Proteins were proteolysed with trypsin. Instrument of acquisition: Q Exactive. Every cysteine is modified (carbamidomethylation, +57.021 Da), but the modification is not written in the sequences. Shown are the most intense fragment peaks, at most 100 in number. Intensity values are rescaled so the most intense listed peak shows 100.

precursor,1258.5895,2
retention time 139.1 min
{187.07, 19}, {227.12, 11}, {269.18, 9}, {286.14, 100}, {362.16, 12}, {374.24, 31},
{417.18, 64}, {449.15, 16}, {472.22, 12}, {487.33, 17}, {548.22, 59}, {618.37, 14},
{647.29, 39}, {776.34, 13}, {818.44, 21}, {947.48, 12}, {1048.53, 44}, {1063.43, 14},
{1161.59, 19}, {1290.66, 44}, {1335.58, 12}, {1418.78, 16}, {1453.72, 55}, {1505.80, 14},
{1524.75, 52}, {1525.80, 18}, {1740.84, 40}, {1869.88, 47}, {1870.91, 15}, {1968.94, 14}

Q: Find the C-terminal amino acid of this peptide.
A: Lysine (K).

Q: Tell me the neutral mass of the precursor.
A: With 1.00728 as the proton mass, (m/z − 1.00728) × 2 = 2515.164 Da.

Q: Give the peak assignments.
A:
ion	m/z
b2	187.07
b3	286.14
internal-VMM	362.16
y4	374.24
b4	417.18
y5	487.33
b5	548.22
y6	618.37
b6	647.29
b7	776.34
y8	818.44
y9	947.48
y10	1048.53
b10	1063.43
y12	1290.66
y13	1453.72
y14	1524.75
y16	1740.84
y17	1869.88
y18	1968.94

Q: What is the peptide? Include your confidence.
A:
1. DAVMMVESEAYELTEAEMLGAVK - confident, 99%